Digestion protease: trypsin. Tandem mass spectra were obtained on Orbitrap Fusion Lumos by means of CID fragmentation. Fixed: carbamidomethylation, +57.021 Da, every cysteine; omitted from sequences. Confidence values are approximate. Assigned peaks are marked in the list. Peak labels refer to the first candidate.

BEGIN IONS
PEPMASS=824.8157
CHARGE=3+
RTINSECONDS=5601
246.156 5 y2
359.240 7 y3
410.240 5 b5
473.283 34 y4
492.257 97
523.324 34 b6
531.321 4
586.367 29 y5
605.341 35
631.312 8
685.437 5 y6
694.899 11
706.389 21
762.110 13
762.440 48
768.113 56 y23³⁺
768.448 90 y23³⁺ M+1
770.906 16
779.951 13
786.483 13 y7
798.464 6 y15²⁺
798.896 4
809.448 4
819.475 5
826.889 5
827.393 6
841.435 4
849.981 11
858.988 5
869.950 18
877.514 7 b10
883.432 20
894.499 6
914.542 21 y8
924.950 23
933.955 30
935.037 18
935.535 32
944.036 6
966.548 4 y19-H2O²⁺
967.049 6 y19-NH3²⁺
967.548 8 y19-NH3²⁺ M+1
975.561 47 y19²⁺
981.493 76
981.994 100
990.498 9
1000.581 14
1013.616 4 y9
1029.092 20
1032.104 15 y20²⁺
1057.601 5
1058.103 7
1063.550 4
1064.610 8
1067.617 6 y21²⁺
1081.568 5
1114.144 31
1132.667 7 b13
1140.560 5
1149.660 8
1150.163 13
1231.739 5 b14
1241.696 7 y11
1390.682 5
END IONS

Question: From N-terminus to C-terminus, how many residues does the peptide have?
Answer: 25 residues in total.

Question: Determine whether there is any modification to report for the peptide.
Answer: The answer is no.

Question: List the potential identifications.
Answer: VAPAALPASVGVVVNNVQTVLNIAR
Reliability: 99%
Likely co-fragmented peptide: LM[+15.9949]EQITTSDELIDFLTLPGYR (3+), giving 492.26 [y4] | 605.34 [y5] | 631.31 [b5] | 706.39 [y6] | 819.48 [y7] | 1081.57 [y9] | 1390.68 [b12]